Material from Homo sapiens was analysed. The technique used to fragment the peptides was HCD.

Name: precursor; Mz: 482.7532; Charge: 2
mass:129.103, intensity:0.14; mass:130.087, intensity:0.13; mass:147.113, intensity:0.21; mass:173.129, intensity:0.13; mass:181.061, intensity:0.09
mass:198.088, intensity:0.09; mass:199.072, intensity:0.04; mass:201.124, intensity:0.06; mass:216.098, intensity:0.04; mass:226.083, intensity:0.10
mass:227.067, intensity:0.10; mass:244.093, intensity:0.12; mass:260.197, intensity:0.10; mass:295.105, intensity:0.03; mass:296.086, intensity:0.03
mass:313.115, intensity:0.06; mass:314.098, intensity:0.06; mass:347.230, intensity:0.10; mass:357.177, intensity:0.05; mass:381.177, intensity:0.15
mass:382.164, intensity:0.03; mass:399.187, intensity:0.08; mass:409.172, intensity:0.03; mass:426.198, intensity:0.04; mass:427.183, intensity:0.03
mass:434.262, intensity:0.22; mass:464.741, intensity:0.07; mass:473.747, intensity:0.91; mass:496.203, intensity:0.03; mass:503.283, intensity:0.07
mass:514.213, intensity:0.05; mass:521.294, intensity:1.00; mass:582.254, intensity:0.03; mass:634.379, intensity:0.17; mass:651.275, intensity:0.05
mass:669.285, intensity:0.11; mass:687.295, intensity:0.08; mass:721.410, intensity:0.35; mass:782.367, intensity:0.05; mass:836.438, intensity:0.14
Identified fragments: 129.103 [y1-18], 130.087 [y1-17], 147.113 [y1], 173.129 [internal SL-28], 201.124 [internal SL], 216.098 [a2], 226.083 [b2-18], 227.067 [b2-17], 244.093 [b2], 260.197 [y2], 313.115 [b3-18], 314.098 [b3-17], 347.230 [y3], 426.198 [b4-18], 427.183 [b4-17], 434.262 [y4], 473.747 [precursor-18^2+], 503.283 [y5-18], 514.213 [b5-17], 521.294 [y5], 634.379 [y6], 687.295 [b7-18], 721.410 [y7], 836.438 [y8]
Candidate peptides: {"QDSLSSSLK": "99%"}
Mods: none | Molecular formula: C39H69N11O17 | Protein: Squalene synthase (FDFT1, P37268) | Location: 33-41 | Observed mass: 963.492 Da | Order not shown by the fragments: none